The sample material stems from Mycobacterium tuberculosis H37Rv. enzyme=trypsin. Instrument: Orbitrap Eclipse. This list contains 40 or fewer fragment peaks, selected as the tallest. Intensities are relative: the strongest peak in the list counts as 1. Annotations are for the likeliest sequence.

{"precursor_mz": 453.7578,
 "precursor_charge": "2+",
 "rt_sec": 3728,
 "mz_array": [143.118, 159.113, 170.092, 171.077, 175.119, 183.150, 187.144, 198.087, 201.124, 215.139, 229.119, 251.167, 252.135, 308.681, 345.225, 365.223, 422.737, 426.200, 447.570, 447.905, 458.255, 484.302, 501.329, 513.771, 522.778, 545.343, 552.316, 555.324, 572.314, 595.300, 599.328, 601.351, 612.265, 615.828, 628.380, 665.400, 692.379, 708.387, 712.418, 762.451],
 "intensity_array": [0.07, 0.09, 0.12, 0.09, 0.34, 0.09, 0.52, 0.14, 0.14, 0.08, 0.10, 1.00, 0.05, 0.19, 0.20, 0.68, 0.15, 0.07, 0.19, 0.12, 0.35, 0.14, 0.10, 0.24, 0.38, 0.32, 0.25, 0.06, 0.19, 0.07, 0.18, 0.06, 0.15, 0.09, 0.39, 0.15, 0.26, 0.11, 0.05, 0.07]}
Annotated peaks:
175.119 → y(1)+
187.144 → a(2)+
215.139 → b(2)+
345.225 → y(3)+
545.343 → y(5)+
628.380 → y(6)-CH4SO+
692.379 → y(6)+
Proposed peptide: TLM[+15.9949]SIIGR, near certain
PTMs: oxidation on M3
Explained intensity: 26%
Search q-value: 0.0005
Source protein: Molybdopterin synthase catalytic subunit 1 (moaE1, P9WJR3)
Measured neutral mass: 905.501 Da
Order taken from the database: T1-L2, S4-I5, I6-G7